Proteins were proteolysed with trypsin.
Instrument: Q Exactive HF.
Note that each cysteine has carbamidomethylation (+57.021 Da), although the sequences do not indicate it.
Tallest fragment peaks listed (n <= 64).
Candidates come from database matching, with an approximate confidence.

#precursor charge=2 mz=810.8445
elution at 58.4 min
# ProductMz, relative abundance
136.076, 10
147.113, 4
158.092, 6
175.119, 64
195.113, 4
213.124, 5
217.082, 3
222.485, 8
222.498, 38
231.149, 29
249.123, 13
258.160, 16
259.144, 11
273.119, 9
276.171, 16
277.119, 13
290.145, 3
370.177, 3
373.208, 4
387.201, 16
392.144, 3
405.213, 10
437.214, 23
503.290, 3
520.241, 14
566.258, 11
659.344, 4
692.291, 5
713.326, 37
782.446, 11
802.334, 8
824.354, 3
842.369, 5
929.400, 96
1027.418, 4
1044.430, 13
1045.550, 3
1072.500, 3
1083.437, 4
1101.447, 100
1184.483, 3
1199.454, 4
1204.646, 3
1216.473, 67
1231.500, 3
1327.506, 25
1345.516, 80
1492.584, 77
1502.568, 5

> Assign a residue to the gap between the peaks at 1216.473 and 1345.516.
For a gap of 129.043, the match is glutamate (E), with residue mass 129.043.

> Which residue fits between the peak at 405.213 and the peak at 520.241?
Delta = 115.028; match: aspartate (D) (residue mass 115.027).

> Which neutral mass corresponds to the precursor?
Neutral mass: 1619.674 Da; formula: (m/z − 1.00728) × 2.

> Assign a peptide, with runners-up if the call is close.
KFEDGDSEFEFDR
Match probability: 0.99

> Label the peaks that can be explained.
  158.092 y1-NH3
  175.119 y1
  217.082 int SE
  249.123 int FE-CO
  258.160 b2-H2O
  259.144 b2-NH3
  273.119 y2-NH3
  276.171 b2
  277.119 int FE
  290.145 y2
  387.201 b3-H2O
  392.144 int FED
  405.213 b3
  437.214 y3
  520.241 b4
  566.258 y4
  692.291 b6
  713.326 y5
  802.334 precursor-NH3++
  824.354 y6-H2O
  842.369 y6
  929.400 y7
  1044.430 y8
  1083.437 y9-H2O
  1101.447 y9
  1184.483 b10
  1199.454 y10-NH3
  1216.473 y10
  1327.506 y11-H2O
  1345.516 y11
  1492.584 y12

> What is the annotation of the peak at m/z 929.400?
The m/z 929.400 peak is y7, meaning the last 7 residues (SEFEFDR), charge 1+.

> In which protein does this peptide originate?
Early nodulin-like protein 2 (KK1_014273, A0A151SVM2), residues 91 to 103.

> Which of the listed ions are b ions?
b2, b3, b4, b6 and b10.